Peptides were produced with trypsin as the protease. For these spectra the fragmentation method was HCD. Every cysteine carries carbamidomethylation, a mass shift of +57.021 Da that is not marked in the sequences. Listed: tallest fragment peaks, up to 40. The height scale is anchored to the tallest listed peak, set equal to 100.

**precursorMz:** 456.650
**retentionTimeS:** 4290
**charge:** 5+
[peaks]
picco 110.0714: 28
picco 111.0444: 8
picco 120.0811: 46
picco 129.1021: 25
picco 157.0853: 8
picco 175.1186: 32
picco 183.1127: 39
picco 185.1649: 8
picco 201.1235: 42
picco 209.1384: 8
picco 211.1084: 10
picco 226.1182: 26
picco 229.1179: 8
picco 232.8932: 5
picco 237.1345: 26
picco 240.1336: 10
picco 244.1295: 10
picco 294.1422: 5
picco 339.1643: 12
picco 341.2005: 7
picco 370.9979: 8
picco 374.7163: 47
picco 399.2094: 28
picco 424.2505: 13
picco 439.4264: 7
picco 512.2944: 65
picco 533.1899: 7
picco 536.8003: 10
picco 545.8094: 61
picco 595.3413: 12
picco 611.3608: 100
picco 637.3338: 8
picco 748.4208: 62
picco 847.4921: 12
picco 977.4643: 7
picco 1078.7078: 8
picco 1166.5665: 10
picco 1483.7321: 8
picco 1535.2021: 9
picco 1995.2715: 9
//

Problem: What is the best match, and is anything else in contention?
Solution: EVQKFTEDLVGSVVHVLSHR, 99%

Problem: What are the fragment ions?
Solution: [(175.12, "y1+"), (399.21, "y3+"), (512.29, "y4+"), (611.36, "y5+"), (748.42, "y6+"), (374.72, "y6++"), (847.49, "y7+"), (424.25, "y7++"), (545.81, "y10++"), (595.34, "y11++"), (229.12, "b2+"), (977.46, "b8+"), (536.80, "y10-H2O++"), (211.11, "b2-H2O+"), (339.16, "b3-H2O+"), (201.12, "a2+"), (209.14, "internal-VH-CO"), (226.12, "internal-VGS-H2O"), (237.13, "internal-VH"), (244.13, "internal-VGS"), (110.07, "immonium H"), (120.08, "immonium F")]

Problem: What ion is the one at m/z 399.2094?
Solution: mz=399.2094; ion=y3+; description=the last 3 residues (SHR), charge 1+

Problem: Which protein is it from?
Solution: MTOR-associated protein MEAK7 (MEAK7, Q6P9B6), residues 125 to 144.

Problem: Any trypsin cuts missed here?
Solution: Yes, 1: after K4.

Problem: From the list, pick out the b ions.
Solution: b2 and b8.